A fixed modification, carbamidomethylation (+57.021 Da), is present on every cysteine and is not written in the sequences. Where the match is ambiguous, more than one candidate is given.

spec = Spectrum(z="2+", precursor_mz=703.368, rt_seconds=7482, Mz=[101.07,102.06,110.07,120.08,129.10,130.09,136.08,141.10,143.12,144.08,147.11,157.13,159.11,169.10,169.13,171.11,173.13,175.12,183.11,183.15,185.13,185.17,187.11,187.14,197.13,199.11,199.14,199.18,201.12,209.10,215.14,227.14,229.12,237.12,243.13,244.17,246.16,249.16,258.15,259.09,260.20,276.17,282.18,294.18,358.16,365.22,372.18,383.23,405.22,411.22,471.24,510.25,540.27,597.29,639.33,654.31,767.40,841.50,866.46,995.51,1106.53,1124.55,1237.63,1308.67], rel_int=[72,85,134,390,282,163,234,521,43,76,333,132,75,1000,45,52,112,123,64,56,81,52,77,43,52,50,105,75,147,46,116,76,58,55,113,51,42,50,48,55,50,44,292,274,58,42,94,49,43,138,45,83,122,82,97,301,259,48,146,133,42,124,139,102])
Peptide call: PALEEVLGSSEFK
Match confidence: 0.99
Other possibilities: none close
Modified residues: none | Monoisotopic mass: 1404.7137 Da | Matched intensity: 76% | Bonds covered: 11 of 12 | Source protein: E3 UFM1-protein ligase 1 homolog (ufl-1, Q17750) | Protein's organism: Caenorhabditis elegans | Observed mass: 1404.721 Da | Order not fixed by the main ion series: S10-E11
Fragment ions:
147.11 → y(1)
294.18 → y(2)
510.25 → y(4)
597.29 → y(5)
654.31 → y(6)
767.40 → y(7)
866.46 → y(8)
995.51 → y(9)
1124.55 → y(10)
1237.63 → y(11)
1308.67 → y(12)
169.10 → b(2)
282.18 → b(3)
411.22 → b(4)
540.27 → b(5)
639.33 → b(6)
129.10 → y(1)-H2O
130.09 → y(1)-NH3
276.17 → y(2)-H2O
405.22 → y(3)-H2O
1106.53 → y(10)-H2O
141.10 → a(2)
143.12 → LG-CO internal
157.13 → AL-CO internal
171.11 → LG internal
185.13 → AL internal
201.12 → EV-CO internal
215.14 → LE-CO internal
229.12 → EV internal
243.13 → LE internal
258.15 → LGS internal
259.09 → EE internal
358.16 → EEV internal
372.18 → LEE internal
471.24 → LEEV internal
102.06 → imm(E)
120.08 → imm(F)

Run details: Species listed for the study: Caenorhabditis elegans and Homo sapiens. Digested with trypsin. The mass spectrometer used was Q Exactive HF, with HCD as the fragmentation method.